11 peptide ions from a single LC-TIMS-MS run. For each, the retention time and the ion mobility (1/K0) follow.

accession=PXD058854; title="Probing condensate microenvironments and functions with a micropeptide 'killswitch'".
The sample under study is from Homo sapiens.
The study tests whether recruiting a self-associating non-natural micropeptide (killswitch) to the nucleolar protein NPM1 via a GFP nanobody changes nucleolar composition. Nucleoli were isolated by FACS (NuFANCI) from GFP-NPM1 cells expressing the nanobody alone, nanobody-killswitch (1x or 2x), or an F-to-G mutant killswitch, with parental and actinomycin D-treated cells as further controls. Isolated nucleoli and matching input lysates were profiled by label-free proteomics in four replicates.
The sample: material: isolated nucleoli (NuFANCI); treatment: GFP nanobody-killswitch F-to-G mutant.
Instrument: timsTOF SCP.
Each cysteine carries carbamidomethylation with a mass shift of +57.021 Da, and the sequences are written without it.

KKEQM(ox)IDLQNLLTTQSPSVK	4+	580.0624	38.8	0.838
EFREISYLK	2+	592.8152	28.5	0.927
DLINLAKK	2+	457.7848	26.3	0.813
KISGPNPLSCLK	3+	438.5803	30.3	0.734
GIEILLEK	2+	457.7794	39.4	0.795
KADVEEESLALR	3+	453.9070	23.9	0.761
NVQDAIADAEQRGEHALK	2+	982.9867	35.4	1.216
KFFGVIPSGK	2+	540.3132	32.2	0.890
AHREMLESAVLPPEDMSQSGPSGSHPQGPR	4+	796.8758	29.7	0.984
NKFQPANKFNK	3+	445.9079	13.2	0.728
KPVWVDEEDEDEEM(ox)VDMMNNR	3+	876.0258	41.4	0.941